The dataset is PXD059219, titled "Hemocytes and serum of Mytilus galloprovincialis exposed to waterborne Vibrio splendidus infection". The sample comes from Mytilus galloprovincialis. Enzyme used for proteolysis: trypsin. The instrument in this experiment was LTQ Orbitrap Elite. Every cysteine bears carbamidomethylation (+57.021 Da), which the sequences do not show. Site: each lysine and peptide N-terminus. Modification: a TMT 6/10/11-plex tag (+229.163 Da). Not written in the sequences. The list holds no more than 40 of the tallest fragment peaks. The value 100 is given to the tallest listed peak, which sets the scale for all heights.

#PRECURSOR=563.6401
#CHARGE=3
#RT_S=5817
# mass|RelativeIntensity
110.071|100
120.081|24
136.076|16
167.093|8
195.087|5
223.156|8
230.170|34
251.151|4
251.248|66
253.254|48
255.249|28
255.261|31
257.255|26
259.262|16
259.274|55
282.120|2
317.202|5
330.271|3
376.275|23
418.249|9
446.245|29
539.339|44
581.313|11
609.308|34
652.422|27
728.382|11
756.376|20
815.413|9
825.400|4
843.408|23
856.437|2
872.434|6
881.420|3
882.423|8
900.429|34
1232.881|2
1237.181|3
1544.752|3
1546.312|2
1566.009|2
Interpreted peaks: 110.071 -> imm(H), 120.081 -> imm(F), 136.076 -> imm(Y), 167.093 -> internal GH-CO, 195.087 -> internal GH, 223.156 -> internal HL-CO, 230.170 -> tag ion, 251.151 -> internal HL, 282.120 -> internal SGH, 317.202 -> b1, 376.275 -> y1, 418.249 -> a2, 446.245 -> b2, 539.339 -> y2, 581.313 -> a3, 609.308 -> b3, 652.422 -> y3, 728.382 -> a4, 756.376 -> b4, 815.413 -> a5, 825.400 -> b5-H2O, 843.408 -> b5, 872.434 -> a6, 882.423 -> b6-H2O, 900.429 -> b6
Matches:
1) SEYFSGHLYK (prob. 0.99)
Calculated monoisotopic mass: 1687.8976 Da
Matched intensity: 63%
Bonds covered: 9 of 9
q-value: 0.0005
Source protein: START domain-containing protein (MGAL_10B061317, A0A8B6H4U1)
Residues: 45-54
Protein's organism: Mytilus galloprovincialis
Order taken from the database: none